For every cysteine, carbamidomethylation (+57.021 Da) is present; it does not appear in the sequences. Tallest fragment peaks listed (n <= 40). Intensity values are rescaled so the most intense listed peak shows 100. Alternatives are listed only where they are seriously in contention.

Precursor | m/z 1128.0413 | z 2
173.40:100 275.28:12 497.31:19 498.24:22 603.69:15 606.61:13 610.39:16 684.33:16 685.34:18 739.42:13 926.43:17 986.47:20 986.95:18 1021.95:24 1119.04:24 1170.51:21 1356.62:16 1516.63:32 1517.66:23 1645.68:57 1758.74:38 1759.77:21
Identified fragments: 1645.68 is y13 | 1758.74 is y14 | 1516.63 is y12 | 1021.95 is y18++ | 1119.04 is precursor-H2O++ | 498.24 is y4 | 1170.51 is y9 | 497.31 is b6 | 926.43 is y7 | 684.33 is y5 | 610.39 is b7 | 1356.62 is y11 | 739.42 is b8
Call: VIAAAALECSVEDLEWEHGR
How sure: fairly high, 90%
Could also be: n/a
Modified residues: only the fixed ones | Formula: C97H151N27O33S | Precursor mass error: -0.3 ppm | Explained intensity: 57% | Bond coverage: 9 of 19 | Species: Ferrimicrobium acidiphilum | Observed mass: 2254.068 Da | Residues whose order the peaks leave open: V1-I2, S10-V11, E12-D13, L14-E15, E17-R20

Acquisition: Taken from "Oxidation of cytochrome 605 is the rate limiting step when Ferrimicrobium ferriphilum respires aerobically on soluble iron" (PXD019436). Sample species: Ferrimicrobium acidiphilum DSM 19497. Sample conditions: run type: fraction series; strain: DSM 19497; material: cells; fraction: basic reverse phase fraction 08. Digestion enzyme: trypsin. Mass spectrometer: Orbitrap Fusion. Fragmentation method: HCD.